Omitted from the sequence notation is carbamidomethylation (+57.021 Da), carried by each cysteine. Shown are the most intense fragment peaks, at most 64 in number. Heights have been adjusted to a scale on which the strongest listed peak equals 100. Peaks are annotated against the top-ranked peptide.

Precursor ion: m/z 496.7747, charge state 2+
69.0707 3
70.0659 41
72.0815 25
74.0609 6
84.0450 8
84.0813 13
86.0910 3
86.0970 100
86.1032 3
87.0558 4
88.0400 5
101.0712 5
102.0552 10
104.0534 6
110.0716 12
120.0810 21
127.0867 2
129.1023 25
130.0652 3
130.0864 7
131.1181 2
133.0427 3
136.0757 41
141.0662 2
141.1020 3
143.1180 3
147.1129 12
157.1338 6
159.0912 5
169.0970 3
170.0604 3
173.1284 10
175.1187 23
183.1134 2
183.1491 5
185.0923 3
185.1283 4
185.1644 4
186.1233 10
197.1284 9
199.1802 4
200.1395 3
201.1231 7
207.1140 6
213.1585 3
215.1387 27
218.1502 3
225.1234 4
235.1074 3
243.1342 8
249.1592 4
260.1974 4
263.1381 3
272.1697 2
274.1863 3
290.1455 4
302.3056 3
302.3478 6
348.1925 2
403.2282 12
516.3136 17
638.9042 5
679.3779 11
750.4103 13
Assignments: 86.0970 [imm(L/I)]; 136.0757 [imm(Y)]; 215.1387 [a2]; 175.1187 [y1]; 516.3136 [y4]; 750.4103 [y6]; 403.2282 [y3]; 679.3779 [y5]; 102.0552 [a1]; 243.1342 [b2]; 84.0450 [imm(E-H2O)]; 157.1338 [LA-CO internal]; 207.1140 [AY-CO internal]; 88.0400 [imm(D)]; 185.1283 [LA internal]; 225.1234 [b2-H2O]; 290.1455 [y2]; 235.1074 [AY internal]; 348.1925 [LAY internal]
Sequence: ELAYLIDR, 99%
Modifications: none; Calculated mass: 991.5338 Da; Error: +1.0 ppm; Backbone bonds with an ion: 6 of 7; Order not fixed by the main ion series: E1-L2

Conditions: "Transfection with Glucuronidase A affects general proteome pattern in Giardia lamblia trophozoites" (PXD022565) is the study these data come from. The sample analysed here came from Giardia duodenalis assemblage B. Experimental condition: strain: WBC6; material: trophozoites; genotype: wild type (untransfected); medium: modified TYI-S-33. The proteins underwent trypsin digestion. How were the spectra acquired? On Q Exactive HF, using HCD.